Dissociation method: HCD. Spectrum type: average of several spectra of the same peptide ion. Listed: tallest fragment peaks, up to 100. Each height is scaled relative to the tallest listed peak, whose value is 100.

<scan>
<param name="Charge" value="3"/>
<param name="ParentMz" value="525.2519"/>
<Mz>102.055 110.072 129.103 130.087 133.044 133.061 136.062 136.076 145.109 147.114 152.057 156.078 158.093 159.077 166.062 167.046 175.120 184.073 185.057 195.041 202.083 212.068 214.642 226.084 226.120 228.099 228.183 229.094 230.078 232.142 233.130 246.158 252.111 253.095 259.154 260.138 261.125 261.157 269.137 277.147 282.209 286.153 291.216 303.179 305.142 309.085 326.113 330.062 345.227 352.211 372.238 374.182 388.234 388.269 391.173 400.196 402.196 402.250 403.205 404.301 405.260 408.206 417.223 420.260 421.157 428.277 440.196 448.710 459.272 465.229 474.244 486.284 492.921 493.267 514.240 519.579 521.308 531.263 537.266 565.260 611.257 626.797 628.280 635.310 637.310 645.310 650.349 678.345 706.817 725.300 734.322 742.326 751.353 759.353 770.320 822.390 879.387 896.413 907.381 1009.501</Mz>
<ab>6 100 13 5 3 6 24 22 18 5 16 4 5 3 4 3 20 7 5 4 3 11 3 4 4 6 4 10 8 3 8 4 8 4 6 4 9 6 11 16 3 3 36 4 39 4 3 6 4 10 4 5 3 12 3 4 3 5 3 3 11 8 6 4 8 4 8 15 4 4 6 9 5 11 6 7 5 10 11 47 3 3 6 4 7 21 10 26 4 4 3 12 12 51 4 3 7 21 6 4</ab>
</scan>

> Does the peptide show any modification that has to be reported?
The answer is yes: an iTRAQ 4-plex tag on the N-terminus and carbamidomethylation on C1.

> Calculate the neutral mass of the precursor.
Using (m/z − 1.00728) × 3, the mass is 1572.734 Da.

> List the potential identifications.
(itraq4)-C(cam)PYIHNNNNQR
Conf.: firm
Also possible: none

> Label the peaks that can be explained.
110.072,H immonium
133.044,C(cam) immonium
136.076,Y immonium
145.109,tag ion
158.093,y1-NH3
175.120,y1
229.094,int(NN)
233.130,int(PY-CO)
252.111,int(HN)
261.125,int(PY)
277.147,a1
286.153,y2-NH3
303.179,y2
305.142,b1
400.196,y3-NH3
402.196,b2
408.206,b5^2
417.223,y3
440.196,y7-NH3^2
448.710,y7^2
465.229,b6^2
514.240,y4-NH3
519.579,precursor-NH3^3
531.263,y4
537.266,a3
565.260,b3
626.797,y10-NH3^2
628.280,y5-NH3
635.310,y10^2
645.310,y5
650.349,a4
678.345,b4
742.326,y6-NH3
759.353,y6
879.387,y7-NH3
896.413,y7
1009.501,y8